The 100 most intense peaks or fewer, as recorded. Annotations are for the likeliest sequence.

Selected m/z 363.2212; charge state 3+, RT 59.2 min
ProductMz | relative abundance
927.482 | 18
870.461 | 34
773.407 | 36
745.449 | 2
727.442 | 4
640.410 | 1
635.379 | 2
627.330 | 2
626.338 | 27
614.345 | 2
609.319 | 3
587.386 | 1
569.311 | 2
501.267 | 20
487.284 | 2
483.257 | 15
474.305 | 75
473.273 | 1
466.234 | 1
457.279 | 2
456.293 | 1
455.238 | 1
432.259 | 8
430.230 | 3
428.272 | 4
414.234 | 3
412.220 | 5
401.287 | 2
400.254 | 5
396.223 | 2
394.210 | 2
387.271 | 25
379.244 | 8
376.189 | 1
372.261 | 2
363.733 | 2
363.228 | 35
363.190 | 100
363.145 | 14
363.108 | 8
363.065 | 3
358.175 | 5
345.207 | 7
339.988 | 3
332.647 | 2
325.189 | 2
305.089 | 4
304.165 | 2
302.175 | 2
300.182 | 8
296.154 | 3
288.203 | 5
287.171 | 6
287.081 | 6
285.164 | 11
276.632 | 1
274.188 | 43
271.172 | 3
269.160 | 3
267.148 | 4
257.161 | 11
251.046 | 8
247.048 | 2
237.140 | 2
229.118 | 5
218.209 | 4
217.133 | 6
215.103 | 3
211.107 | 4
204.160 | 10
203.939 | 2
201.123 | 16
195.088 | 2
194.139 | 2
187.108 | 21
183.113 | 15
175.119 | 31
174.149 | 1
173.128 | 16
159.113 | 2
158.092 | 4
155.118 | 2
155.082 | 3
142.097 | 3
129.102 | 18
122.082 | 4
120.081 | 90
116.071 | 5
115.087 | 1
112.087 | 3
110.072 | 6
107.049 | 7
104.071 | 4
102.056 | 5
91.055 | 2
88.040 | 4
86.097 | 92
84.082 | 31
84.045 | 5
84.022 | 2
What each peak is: 175.119 -> y1+ +R | 274.188 -> y2+ +V | 387.271 -> y3+ +I | 194.139 -> y3++ | 474.305 -> y4+ +S | 587.386 -> y5+ +L | 745.449 -> y7+ +SA | 215.103 -> b2+ +DV | 430.230 -> b4+ +KS | 501.267 -> b5+ +A | 614.345 -> b6+ +L | 158.092 -> y1-NH3+ | 257.161 -> y2-NH3+ | 456.293 -> y4-H2O+ | 640.410 -> y6-H2O+ | 727.442 -> y7-H2O+ | 428.272 -> y8-H2O++ | 325.189 -> b3-H2O+ | 412.220 -> b4-H2O+ | 483.257 -> b5-H2O+ | 88.040 -> a1+ | 187.108 -> a2+ | 473.273 -> a5+ | 173.128 -> int LS-CO | 183.113 -> int LS-H2O | 201.123 -> int LS | 269.160 -> int KSA-H2O | 287.171 -> int KSA | 400.254 -> int KSAL | 84.082 -> immonium K-NH3 | 86.097 -> immonium L/I | 112.087 -> immonium R-NH3
Candidate: DVKSALSIVR (0.99)
Modifications: none
Formula: C47H86N14O15
Calculated monoisotopic mass: 1086.6397 Da
Mass error: +1.9 ppm
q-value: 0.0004
From protein: Dual specificity protein phosphatase 3 (DUSP3, P51452)
Position in protein: 146-155
Species: Homo sapiens
Measured neutral mass: 1086.642 Da

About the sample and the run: Sample: Homo sapiens. Conditions of this sample: extract: MHC class I immunoprecipitated peptides. The peptides were not produced by a protease digestion step. Spectra from orbitrap.